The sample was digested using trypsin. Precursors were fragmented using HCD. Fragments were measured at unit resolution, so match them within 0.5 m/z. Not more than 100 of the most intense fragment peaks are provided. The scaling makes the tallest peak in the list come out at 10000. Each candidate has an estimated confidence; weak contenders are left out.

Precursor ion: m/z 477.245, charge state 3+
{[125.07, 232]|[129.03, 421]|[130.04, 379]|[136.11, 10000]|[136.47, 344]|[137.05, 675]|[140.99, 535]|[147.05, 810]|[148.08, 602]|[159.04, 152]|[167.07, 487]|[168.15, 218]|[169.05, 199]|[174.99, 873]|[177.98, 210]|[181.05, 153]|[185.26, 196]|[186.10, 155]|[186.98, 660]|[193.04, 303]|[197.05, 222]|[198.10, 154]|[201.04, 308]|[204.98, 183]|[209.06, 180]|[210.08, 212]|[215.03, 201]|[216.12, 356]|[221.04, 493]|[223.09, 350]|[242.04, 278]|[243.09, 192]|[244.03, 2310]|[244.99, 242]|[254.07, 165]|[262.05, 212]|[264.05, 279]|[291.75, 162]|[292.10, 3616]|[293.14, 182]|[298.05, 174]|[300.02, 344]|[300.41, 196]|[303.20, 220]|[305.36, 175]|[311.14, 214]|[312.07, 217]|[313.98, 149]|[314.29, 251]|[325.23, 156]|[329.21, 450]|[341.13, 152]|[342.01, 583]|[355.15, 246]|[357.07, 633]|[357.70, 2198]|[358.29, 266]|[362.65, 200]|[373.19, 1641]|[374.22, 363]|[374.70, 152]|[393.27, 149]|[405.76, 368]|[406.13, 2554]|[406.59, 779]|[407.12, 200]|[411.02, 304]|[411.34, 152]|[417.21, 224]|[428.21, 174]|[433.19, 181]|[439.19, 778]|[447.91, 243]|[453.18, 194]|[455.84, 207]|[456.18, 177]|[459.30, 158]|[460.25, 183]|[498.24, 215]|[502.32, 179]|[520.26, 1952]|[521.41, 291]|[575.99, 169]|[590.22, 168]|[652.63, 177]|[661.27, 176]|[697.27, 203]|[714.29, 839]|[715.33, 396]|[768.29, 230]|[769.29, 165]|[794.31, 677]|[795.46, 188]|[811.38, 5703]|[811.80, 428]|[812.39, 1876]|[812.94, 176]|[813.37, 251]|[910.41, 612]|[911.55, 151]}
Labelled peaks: 174.99 y1; 373.19 y3; 520.26 y4; 714.29 y5; 357.70 y5^2; 811.38 y6; 406.13 y6^2; 221.04 b2; 355.15 y3-18; 697.27 y5-17; 193.04 a2; 136.11 Y immonium; 374.22 y3+i; 521.41 y4+i; 715.33 y5+i
Top hit: YGGELVPH(cam)FPTR
Conf.: fair
Neutral mass: 1428.713 Da